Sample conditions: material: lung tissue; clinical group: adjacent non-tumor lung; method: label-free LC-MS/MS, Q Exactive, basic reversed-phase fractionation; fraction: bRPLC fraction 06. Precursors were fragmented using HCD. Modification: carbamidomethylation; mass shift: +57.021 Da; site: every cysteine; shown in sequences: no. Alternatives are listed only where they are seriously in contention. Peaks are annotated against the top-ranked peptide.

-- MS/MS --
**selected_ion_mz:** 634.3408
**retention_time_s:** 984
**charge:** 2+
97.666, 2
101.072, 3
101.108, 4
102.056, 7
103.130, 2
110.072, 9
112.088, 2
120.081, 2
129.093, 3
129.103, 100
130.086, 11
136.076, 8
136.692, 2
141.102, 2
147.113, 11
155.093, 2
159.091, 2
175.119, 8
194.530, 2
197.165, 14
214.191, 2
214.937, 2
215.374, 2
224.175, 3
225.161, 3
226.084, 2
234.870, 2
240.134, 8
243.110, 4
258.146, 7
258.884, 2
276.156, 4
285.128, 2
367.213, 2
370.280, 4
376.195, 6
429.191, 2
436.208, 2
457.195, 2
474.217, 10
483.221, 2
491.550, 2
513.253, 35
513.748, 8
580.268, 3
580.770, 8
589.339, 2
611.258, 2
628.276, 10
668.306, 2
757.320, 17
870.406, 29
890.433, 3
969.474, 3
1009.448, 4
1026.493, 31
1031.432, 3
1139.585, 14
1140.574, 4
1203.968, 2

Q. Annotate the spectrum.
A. 513.253 y4, 1026.493 y9, 870.406 y7, 757.320 y6, 1139.585 y10, 628.276 y5, 110.072 immonium H, 175.119 y1, 513.748 y9 2+, 102.056 immonium E, 376.195 y3, 101.108 a1, 969.474 y8, 224.175 b2-H2O, 225.161 b2-NH3, 611.258 y5-NH3, 214.191 a2, 112.088 immonium R-NH3

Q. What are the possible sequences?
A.
1) KLGVIEDHSNR, 0.99

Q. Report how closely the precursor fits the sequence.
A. m/z calculated: 634.3413. Resulting error: -0.8 ppm.